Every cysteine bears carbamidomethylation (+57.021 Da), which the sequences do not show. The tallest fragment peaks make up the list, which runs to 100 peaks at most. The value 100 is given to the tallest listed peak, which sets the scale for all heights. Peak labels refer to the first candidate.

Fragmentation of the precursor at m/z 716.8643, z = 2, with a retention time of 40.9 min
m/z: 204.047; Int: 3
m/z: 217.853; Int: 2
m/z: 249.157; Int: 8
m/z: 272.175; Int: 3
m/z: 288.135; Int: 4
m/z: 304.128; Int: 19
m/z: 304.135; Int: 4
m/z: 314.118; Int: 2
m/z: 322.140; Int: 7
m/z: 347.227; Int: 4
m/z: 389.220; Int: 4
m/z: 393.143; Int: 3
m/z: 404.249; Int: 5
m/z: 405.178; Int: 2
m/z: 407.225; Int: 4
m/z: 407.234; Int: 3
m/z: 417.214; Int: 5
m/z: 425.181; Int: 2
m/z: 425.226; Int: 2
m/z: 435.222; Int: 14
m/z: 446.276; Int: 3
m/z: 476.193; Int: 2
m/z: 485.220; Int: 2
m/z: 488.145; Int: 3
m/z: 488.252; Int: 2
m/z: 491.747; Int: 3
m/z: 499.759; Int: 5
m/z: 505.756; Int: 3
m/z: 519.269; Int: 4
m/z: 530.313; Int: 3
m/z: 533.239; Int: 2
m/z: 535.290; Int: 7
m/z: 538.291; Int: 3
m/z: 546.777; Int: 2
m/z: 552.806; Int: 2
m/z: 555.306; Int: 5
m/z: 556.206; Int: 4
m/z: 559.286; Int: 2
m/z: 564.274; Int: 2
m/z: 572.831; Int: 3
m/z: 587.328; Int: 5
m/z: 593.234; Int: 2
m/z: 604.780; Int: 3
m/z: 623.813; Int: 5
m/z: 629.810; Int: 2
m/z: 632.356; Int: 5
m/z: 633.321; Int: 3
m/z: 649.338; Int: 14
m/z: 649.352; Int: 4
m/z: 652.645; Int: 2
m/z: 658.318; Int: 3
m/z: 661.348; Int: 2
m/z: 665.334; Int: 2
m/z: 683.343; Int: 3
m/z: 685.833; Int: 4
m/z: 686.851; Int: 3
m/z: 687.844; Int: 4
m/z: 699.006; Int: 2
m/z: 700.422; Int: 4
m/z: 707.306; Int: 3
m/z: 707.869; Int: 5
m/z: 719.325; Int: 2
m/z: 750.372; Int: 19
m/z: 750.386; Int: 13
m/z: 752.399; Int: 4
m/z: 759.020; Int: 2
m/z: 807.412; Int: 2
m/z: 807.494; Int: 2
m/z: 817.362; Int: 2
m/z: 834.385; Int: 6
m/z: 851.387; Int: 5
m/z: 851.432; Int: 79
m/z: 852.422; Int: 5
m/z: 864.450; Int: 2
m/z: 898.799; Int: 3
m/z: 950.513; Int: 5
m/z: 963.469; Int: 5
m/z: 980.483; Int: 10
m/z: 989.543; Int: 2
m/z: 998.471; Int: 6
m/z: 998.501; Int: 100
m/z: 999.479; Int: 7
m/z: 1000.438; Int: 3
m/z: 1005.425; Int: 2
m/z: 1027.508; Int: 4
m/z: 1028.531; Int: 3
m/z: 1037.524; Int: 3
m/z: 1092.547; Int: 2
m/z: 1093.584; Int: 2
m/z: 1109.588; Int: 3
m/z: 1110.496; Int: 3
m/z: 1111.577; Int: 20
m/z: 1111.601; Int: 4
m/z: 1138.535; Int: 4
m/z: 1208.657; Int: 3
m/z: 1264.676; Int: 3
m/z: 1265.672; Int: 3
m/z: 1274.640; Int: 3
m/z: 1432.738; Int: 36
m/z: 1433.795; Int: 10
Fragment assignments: 304.128 -> b3-H2O, 322.140 -> b3, 347.227 -> y3, 404.249 -> y4, 417.214 -> b4-H2O, 435.222 -> b4, 499.759 -> y9++, 535.290 -> y5, 564.274 -> b5-H2O, 649.338 -> y6, 665.334 -> b6-H2O, 683.343 -> b6, 707.869 -> prec-H2O++, 750.386 -> y7, 851.432 -> y8, 980.483 -> y9-H2O, 998.501 -> y9, 1093.584 -> y10-H2O, 1111.577 -> y10, 1274.640 -> y11
Sequence: GTYIFTTNMGSIK (very high)
Chemical formula: C64H101N15O20S
Mass error: +5.1 ppm
From protein: T9SS C-terminal target domain-containing protein (D1632_05325, A0A3M7LCD2)
Precursor neutral mass: 1431.714 Da

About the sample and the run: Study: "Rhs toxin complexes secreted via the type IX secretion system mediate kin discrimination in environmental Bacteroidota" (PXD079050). The sample originates from Chryseobacterium nematophagum. Conditions of this sample: material: culture supernatant (secreted proteins); genotype: wild type; time: overnight culture; extract: TCA precipitation. The protein sample was treated with trypsin for digestion. The instrument used was timsTOF HT.